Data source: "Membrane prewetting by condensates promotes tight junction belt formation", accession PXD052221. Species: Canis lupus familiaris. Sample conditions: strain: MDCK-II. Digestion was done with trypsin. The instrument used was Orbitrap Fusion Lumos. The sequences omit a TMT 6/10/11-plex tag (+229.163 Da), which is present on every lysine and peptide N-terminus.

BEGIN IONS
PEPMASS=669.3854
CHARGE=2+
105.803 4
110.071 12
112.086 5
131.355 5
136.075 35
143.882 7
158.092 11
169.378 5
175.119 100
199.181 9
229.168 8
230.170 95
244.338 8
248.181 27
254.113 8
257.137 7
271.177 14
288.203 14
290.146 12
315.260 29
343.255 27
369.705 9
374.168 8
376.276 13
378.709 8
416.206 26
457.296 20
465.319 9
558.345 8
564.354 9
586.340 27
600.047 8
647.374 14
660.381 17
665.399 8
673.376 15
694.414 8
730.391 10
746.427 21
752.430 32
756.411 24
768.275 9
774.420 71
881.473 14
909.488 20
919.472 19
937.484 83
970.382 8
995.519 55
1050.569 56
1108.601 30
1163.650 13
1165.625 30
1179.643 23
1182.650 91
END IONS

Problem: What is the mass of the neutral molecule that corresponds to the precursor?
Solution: 1336.756 Da, calculated as (m/z − 1.00728) × 2.

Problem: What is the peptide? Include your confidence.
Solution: LNESTYLLR [99%]

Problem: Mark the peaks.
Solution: 112.086 immonium R-NH3, 136.075 immonium Y, 158.092 y1-NH3, 175.119 y1, 230.170 cleaved tag, 271.177 y2-NH3, 288.203 y2, 315.260 a1, 343.255 b1, 457.296 b2, 558.345 a3, 564.354 y4, 586.340 b3, 660.381 prec-H2O++, 665.399 y5, 673.376 b4, 746.427 a5, 752.430 y6, 756.411 b5-H2O, 774.420 b5, 881.473 y7, 909.488 a6, 919.472 b6-H2O, 937.484 b6, 995.519 y8, 1050.569 b7, 1163.650 b8

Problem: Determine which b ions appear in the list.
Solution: b1, b2, b3, b4, b5, b6, b7 and b8.